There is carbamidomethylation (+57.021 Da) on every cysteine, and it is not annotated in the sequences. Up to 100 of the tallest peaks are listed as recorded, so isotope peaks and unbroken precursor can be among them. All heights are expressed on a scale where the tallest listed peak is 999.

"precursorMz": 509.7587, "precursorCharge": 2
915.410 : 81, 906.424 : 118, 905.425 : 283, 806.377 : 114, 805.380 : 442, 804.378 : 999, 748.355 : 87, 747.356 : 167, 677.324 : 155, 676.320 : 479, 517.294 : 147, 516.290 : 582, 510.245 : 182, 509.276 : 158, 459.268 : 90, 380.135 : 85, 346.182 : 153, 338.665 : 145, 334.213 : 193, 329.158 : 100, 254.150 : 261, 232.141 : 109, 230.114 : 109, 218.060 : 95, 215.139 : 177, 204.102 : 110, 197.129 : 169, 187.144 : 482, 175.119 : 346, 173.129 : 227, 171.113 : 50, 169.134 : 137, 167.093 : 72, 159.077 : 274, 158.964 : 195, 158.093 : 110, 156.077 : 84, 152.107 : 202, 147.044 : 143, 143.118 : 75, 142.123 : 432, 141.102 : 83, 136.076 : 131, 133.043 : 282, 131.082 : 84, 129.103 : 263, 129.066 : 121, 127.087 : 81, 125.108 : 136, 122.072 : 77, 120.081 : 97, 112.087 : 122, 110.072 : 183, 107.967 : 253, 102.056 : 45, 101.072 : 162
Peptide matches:
#1 LTGACGLNGR: very high, 99%
PTMs: only the fixed ones; Elemental formula: C40H71N15O14S; Mass error: +0.3 ppm; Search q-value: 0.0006; Organism: Rattus norvegicus; Neutral mass: 1017.503 Da; Order not fixed by the main ion series: none
Fragment matches: 175.119 -> y1; 232.141 -> y2; 346.182 -> y3; 459.268 -> y4; 516.290 -> y5; 676.320 -> y6; 338.665 -> y6++; 747.356 -> y7; 804.378 -> y8; 905.425 -> y9; 215.139 -> b2; 158.093 -> y1-NH3; 329.158 -> y3-NH3; 197.129 -> b2-H2O; 254.150 -> b3-H2O; 187.144 -> a2; 101.072 -> internal-GA-CO; 129.066 -> internal-GA; 131.082 -> internal-TG-CO; 143.118 -> internal-GL-CO; 159.077 -> internal-TG; 171.113 -> internal-GL; 218.060 -> internal-CG; 230.114 -> internal-TGA; 112.087 -> imm. R-NH3; 133.043 -> imm. C(cam); 517.294 -> y5 iso1; 677.324 -> y6 iso1; 748.355 -> y7 iso1; 805.380 -> y8 iso1; 806.377 -> y8 iso2; 906.424 -> y9 iso1

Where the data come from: The sample comes from Rattus norvegicus. Recorded for this sample: method: nanoLC-MS/MS, data-dependent acquisition, label-free. The proteins underwent trypsin digestion.